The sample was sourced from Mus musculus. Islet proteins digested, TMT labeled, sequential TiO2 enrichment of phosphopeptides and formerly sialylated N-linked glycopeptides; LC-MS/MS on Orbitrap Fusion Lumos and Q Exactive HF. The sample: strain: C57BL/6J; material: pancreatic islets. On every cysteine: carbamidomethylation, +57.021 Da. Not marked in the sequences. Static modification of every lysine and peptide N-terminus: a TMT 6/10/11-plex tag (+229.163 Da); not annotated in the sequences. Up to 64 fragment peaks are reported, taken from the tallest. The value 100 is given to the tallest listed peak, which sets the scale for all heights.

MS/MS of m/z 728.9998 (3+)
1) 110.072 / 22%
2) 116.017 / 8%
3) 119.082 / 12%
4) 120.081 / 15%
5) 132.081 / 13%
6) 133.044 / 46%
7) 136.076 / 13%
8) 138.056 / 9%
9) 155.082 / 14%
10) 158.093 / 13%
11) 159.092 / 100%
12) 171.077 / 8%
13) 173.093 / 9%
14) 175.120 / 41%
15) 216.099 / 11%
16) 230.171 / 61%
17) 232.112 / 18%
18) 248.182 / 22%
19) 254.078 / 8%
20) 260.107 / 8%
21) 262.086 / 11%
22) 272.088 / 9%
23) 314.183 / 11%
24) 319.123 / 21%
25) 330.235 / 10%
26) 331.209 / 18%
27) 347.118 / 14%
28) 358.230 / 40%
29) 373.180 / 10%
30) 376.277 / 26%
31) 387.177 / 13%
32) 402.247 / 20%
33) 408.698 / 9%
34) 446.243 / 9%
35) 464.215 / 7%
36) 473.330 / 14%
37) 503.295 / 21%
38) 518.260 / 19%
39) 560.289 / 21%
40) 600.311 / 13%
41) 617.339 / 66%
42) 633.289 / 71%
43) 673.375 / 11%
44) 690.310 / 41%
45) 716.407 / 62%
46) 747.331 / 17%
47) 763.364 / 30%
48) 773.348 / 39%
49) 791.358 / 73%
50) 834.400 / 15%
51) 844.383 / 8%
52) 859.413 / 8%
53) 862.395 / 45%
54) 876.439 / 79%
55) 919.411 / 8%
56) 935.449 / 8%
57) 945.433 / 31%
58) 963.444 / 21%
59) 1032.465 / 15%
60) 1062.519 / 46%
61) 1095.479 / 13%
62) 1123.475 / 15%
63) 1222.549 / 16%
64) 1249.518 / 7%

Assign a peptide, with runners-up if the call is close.
QCN(deam)GTATCWCVNTAGVR
Probability: 99%

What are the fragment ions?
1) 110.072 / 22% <?>
2) 116.017 / 8% <?>
3) 119.082 / 12% <?>
4) 120.081 / 15% <?>
5) 132.081 / 13% <?>
6) 133.044 / 46% <C(cam) immonium>
7) 136.076 / 13% <?>
8) 138.056 / 9% <?>
9) 155.082 / 14% <internal TA-H2O>
10) 158.093 / 13% <y1-NH3+>
11) 159.092 / 100% <W immonium>
12) 171.077 / 8% <?>
13) 173.093 / 9% <internal TA>
14) 175.120 / 41% <y1+>
15) 216.099 / 11% <internal NT>
16) 230.171 / 61% <cleaved tag>
17) 232.112 / 18% <internal CV-CO>
18) 248.182 / 22% <?>
19) 254.078 / 8% <?>
20) 260.107 / 8% <internal CV>
21) 262.086 / 11% <internal TC>
22) 272.088 / 9% <?>
23) 314.183 / 11% <y3-NH3+>
24) 319.123 / 21% <internal CW-CO>
25) 330.235 / 10% <a1+>
26) 331.209 / 18% <y3+>
27) 347.118 / 14% <internal CW>
28) 358.230 / 40% <b1+>
29) 373.180 / 10% <?>
30) 376.277 / 26% <?>
31) 387.177 / 13% <?>
32) 402.247 / 20% <y4+>
33) 408.698 / 9% <?>
34) 446.243 / 9% <?>
35) 464.215 / 7% <?>
36) 473.330 / 14% <?>
37) 503.295 / 21% <y5+>
38) 518.260 / 19% <b2+>
39) 560.289 / 21% <?>
40) 600.311 / 13% <y6-NH3+>
41) 617.339 / 66% <y6+>
42) 633.289 / 71% <b3+>
43) 673.375 / 11% <?>
44) 690.310 / 41% <b4+>
45) 716.407 / 62% <y7+>
46) 747.331 / 17% <?>
47) 763.364 / 30% <a5+>
48) 773.348 / 39% <b5-H2O+>
49) 791.358 / 73% <b5+>
50) 834.400 / 15% <a6+>
51) 844.383 / 8% <b6-H2O+>
52) 859.413 / 8% <y8-NH3+>
53) 862.395 / 45% <b6+>
54) 876.439 / 79% <y8+>
55) 919.411 / 8% <?>
56) 935.449 / 8% <a7+>
57) 945.433 / 31% <b7-H2O+>
58) 963.444 / 21% <b7+>
59) 1032.465 / 15% <?>
60) 1062.519 / 46% <y9+>
61) 1095.479 / 13% <a8+>
62) 1123.475 / 15% <b8+>
63) 1222.549 / 16% <y10+>
64) 1249.518 / 7% <?>

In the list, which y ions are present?
y1, y3, y4, y5, y6, y7, y8, y9 and y10.